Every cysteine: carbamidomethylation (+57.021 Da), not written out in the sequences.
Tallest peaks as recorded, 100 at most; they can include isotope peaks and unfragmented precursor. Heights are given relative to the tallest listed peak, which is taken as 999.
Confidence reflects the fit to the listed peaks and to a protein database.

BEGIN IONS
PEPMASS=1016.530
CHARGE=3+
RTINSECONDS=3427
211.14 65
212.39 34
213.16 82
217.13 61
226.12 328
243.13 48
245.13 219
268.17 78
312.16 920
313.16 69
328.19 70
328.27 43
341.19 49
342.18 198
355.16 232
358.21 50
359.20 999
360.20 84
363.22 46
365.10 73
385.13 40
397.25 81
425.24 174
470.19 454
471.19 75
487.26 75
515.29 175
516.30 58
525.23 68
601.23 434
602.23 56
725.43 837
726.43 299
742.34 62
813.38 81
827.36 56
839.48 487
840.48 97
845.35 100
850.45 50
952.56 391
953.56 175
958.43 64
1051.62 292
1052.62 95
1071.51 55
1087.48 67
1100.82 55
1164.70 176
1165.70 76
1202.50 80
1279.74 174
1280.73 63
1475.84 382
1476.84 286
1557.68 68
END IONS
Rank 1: IVPQEDMPFLEDGTPVDIVLNPLGVPSR (prob. 0.90)
Molecular formula: C137H219N33O43S; Monoisotopic mass: 3046.5685 Da; Matched intensity: 89%; Bonds covered: 11 of 27; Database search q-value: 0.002
Peak assignments:
211.14: int(PL)
213.16: b2
226.12: int(PQ)
243.13: int(LE)
245.13: y2-NH3
268.17: int(PLG)
312.16: int(PVD)
313.16: int(PVD) isotope
328.19: int(VDI)
341.19: y3-H2O
342.18: y3-NH3
355.16: int(PQE)
358.21: int(PFL)
359.20: y3
360.20: y3 isotope
363.22: y7^2
425.24: int(PVDI)
470.19: int(PQED)
471.19: int(PQED) isotope
515.29: y5
516.30: y5 isotope
601.23: int(PQEDM)
602.23: int(PQEDM) isotope
725.43: y7
726.43: y7 isotope
813.38: b7
839.48: y8
840.48: y8 isotope
952.56: y9
953.56: y9 isotope
1051.62: y10
1052.62: y10 isotope
1164.70: y11
1165.70: y11 isotope
1279.74: y12
1280.73: y12 isotope
1475.84: y14
1476.84: y14 isotope

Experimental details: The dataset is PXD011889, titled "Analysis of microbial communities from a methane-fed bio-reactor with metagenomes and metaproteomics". Conditions of this sample: organism: bioreactor microbial community (Methylocystis, Pseudoxanthomonas, Meiothermus); treatment: methane with selenate as electron acceptor. Peptides were generated by digestion with trypsin. Data were collected with HCD fragmentation on Q Exactive Plus.